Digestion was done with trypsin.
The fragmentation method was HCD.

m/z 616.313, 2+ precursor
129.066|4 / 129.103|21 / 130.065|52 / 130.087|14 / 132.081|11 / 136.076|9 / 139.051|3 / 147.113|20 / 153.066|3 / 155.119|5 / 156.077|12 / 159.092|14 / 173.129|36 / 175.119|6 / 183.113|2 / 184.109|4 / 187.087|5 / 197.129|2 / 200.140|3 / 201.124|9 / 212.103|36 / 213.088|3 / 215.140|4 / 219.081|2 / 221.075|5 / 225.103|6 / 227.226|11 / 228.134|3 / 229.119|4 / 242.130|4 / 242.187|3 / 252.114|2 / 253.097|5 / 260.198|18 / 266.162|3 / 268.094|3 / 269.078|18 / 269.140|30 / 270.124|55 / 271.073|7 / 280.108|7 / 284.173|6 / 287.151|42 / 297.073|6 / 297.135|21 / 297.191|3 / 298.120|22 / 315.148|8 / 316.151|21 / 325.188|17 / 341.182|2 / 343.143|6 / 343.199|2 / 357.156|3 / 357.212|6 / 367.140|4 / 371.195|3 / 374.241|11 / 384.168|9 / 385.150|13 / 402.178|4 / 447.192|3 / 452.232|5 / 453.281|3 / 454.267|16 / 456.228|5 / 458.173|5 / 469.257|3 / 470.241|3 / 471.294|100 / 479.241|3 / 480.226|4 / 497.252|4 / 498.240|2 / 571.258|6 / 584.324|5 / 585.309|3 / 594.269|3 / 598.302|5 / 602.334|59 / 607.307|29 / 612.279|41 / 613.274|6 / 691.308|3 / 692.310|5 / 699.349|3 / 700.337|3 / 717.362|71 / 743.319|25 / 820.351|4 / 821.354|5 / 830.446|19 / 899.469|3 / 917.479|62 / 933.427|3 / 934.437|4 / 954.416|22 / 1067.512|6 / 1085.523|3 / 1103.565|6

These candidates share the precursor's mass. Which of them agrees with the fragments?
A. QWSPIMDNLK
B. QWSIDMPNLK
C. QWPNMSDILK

B
In terms of matched b and y ions, the counts are 9 for A, 11 for B and 6 for C.

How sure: very high
Identified fragments: 147.113 [y1]; 260.198 [y2]; 374.241 [y3]; 471.294 [y4]; 602.334 [y5]; 717.362 [y6]; 830.446 [y7]; 917.479 [y8]; 1103.565 [y9]; 315.148 [b2]; 402.178 [b3]; 129.103 [y1-18]; 130.087 [y1-17]; 242.187 [y2-18]; 357.212 [y3-17]; 453.281 [y4-18]; 454.267 [y4-17]; 585.309 [y5-17]; 699.349 [y6-18]; 700.337 [y6-17]; 899.469 [y8-18]; 297.135 [b2-18]; 298.120 [b2-17]; 384.168 [b3-18]; 385.150 [b3-17]; 497.252 [b4-18]; 498.240 [b4-17]; 612.279 [b5-18]; 743.319 [b6-18]; 954.416 [b8-18]; 287.151 [a2]; 607.307 [precursor-18^2]; 173.129 [internal-SI-28]; 183.113 [internal-SI-18]; 184.109 [internal-PN-28]; 200.140 [internal-NL-28]; 201.124 [internal-SI]; 212.103 [internal-PN]; 228.134 [internal-NL]; 229.119 [internal-ID]; 316.151 [internal-SID]; 325.188 [internal-PNL]; 343.143 [internal-MPN]; 447.192 [internal-SIDM]; 456.228 [internal-MPNL]; 458.173 [internal-DMPN]; 159.092 [imm(W)]